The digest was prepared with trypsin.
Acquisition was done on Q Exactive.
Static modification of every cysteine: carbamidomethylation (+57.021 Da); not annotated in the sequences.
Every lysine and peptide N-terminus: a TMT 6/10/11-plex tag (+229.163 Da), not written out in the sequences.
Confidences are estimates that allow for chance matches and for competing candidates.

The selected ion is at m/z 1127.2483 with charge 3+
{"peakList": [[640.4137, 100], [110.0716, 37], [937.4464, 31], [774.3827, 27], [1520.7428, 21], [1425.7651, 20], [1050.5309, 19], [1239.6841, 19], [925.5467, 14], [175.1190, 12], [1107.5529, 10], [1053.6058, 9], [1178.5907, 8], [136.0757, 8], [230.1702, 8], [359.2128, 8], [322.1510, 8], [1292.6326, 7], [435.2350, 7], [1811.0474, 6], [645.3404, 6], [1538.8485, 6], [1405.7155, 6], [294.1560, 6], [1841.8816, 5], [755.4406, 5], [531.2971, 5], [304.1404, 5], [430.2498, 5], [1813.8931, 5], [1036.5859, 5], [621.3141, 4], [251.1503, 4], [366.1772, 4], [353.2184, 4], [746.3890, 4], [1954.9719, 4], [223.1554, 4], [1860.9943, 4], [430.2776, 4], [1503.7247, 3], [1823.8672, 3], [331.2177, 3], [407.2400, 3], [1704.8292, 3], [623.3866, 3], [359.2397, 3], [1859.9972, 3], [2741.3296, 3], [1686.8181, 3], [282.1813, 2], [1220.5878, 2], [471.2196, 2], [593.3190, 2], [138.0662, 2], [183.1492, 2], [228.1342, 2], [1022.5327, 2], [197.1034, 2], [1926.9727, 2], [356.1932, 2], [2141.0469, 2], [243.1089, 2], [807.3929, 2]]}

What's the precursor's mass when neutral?
The value is 3378.723 Da, the product of (m/z − 1.00728) and 3.

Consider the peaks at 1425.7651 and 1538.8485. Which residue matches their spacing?
The observed gap, 113.0834, agrees with the residue mass of leucine or isoleucine (L/I), 113.0841.

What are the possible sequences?
EATNEYIGANLDPSHLWWQGIDPIAAIR
Confidence in the match: high
Could also be: none in contention

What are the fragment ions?
110.0716 [immonium H] | 136.0757 [immonium Y] | 175.1190 [y1] | 223.1554 [int HL-28] | 228.1342 [int NL] | 230.1702 [whole tag] | 243.1089 [int GAN] | 251.1503 [int HL] | 282.1813 [int PIA] | 304.1404 [int PSH-18] | 322.1510 [int PSH] | 331.2177 [a1] | 353.2184 [int PIAA] | 356.1932 [int IGAN] | 359.2128 [b1] | 359.2397 [y3] | 430.2498 [b2] | 430.2776 [y4] | 435.2350 [int PSHL] | 531.2971 [b3] | 621.3141 [int PSHLW] | 623.3866 [y6-17] | 640.4137 [y6] | 645.3404 [b4] | 746.3890 [a5] | 755.4406 [y7] | 774.3827 [b5] | 807.3929 [int PSHLWW] | 925.5467 [y9] | 937.4464 [b6] | 1022.5327 [a7] | 1036.5859 [y10-17] | 1050.5309 [b7] | 1053.6058 [y10] | 1107.5529 [b8] | 1178.5907 [b9] | 1239.6841 [y11] | 1292.6326 [b10] | 1405.7155 [b11] | 1425.7651 [y12] | 1503.7247 [b12-17] | 1520.7428 [b12] | 1538.8485 [y13] | 1686.8181 [b14-18] | 1704.8292 [b14] | 1813.8931 [a15] | 1823.8672 [b15-18] | 1841.8816 [b15] | 1859.9972 [y16] | 1860.9943 [y16 isotope] | 1926.9727 [a16] | 1954.9719 [b16] | 2141.0469 [b17]

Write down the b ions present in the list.
b1, b2, b3, b4, b5, b6, b7, b8, b9, b10, b11, b12, b14, b15, b16 and b17.

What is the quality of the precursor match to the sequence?
Calculated m/z: 1127.2473; error: +0.9 ppm.

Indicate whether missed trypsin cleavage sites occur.
Zero missed sites.